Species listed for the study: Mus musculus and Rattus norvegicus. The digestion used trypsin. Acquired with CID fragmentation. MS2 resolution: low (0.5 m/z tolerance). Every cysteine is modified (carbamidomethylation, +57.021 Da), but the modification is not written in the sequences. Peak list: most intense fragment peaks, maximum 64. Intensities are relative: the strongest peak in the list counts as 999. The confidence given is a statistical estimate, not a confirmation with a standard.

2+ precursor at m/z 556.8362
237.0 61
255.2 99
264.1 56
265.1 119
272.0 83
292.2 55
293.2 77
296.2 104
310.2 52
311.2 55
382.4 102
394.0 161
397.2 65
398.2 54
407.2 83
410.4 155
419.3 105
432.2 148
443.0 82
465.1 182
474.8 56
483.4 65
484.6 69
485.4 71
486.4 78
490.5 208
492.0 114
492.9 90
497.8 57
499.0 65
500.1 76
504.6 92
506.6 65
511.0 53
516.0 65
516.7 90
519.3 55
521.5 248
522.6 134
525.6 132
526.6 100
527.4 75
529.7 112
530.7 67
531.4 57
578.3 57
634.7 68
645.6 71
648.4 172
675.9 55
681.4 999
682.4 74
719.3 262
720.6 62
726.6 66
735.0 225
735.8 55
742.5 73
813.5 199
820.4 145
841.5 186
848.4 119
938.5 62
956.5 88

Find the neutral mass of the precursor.
Taking the proton mass 1.00728 off the m/z and then multiplying by 2 gives 1111.658 Da.

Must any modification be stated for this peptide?
Negative.

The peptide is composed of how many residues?
Peptide length = 9 residues.

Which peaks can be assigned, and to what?
y2 272.0, y4 485.4, y6 681.4, y7(2+) 419.3, y8(2+) 483.4, b3 432.2, b6 742.5, b7 841.5, b8 938.5, y2-NH3 255.2, y7-NH3 820.4, y6+i 682.4

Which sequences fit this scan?
FKRPVNVPR
Assignment confidence: 99%

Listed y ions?
y2, y4, y6, y7 and y8.

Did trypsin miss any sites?
Missed cleavages: 1; C-terminal to K2.

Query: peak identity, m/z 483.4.
Peak m/z 483.4 -> y8(2+): the last 8 residues (KRPVNVPR), charge 2+.

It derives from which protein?
DOMON domain-containing protein FRRS1L (Frrs1l, B1AXV0, Mus musculus), residues 206 to 214; it is shared, with other genes numbering 2.